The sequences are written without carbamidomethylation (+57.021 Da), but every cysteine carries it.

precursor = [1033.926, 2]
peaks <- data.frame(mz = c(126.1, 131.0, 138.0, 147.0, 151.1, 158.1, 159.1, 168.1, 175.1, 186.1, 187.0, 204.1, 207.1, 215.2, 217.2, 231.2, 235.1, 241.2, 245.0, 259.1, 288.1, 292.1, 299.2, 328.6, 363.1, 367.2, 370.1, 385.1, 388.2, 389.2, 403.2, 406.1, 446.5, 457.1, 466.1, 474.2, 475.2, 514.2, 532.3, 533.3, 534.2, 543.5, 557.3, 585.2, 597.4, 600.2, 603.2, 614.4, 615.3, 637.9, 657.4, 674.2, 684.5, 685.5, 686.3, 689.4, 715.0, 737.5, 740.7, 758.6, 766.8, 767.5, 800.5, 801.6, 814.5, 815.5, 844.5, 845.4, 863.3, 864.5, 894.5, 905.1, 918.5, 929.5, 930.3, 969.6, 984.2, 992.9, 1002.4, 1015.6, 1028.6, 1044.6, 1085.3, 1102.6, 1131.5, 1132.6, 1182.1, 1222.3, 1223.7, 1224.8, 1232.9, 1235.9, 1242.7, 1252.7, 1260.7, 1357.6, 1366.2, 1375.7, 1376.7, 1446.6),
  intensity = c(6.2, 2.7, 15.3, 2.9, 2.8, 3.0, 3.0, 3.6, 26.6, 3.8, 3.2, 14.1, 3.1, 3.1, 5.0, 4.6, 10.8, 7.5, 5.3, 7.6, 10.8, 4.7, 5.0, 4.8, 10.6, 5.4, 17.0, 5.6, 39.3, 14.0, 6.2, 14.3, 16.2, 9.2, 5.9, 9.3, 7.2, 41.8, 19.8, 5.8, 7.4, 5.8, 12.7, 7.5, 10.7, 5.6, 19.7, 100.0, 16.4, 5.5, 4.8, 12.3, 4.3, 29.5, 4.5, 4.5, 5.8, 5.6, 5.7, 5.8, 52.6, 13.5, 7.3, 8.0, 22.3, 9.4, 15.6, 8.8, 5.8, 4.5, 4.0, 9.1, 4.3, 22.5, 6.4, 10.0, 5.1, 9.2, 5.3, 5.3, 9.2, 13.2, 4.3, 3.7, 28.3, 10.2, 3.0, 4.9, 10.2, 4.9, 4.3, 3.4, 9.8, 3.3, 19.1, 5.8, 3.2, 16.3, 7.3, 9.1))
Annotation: 175.1 y1 +R, 446.5 y4 +GTI, 614.4 y6 +PA, 685.5 y7 +A, 814.5 y8 +E, 929.5 y9 +D, 1044.6 y10 +D, 1131.5 y11 +S, 1260.7 y12 +E, 1375.7 y13 +D, 1446.6 y14 +A, 905.1 y18²⁺, 969.6 y19²⁺ +E, 259.1 b2 +EE, 406.1 b3 +M[+15.9949], 158.1 y1-NH3, 597.4 y6-NH3, 557.3 y11-H2O²⁺, 1242.7 y12-H2O, 1357.6 y13-H2O, 241.2 b2-H2O, 388.2 b3-H2O, 532.3 b5-H2O, 603.2 b6-H2O, 674.2 b7-H2O, 918.5 b9-H2O, 231.2 a2, 389.2 b3-H2O+i, 533.3 b5-H2O+i, 615.3 y6+i, 815.5 y8+i, 930.3 y9+i, 1132.6 y11+i, 1376.7 y13+i
What it could be:
  EEM[+15.9949]SGAADESDDEAPAGTIR, 99%
PTMs: oxidation on M3 | Calculated mass: 2065.8382 Da | Intensity explained: 53% | Cleavages seen: 14 of 19 | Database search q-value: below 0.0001 | Protein: Fatty acid synthase (MSMEI_4637, I7GCU8) | Species: Mycolicibacterium smegmatis | Measured neutral mass: 2065.837 Da

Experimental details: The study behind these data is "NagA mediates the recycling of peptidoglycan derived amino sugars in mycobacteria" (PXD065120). Source species: Mycolicibacterium smegmatis. Sample details: material: whole cells; medium: Middlebrook 7H9; time: mid-exponential phase (OD600 0.8); genotype: nagA deletion mutant. Digestion of the proteins employed trypsin. Data acquired on Orbitrap Fusion. Fragment m/z values are accurate only to about 0.5.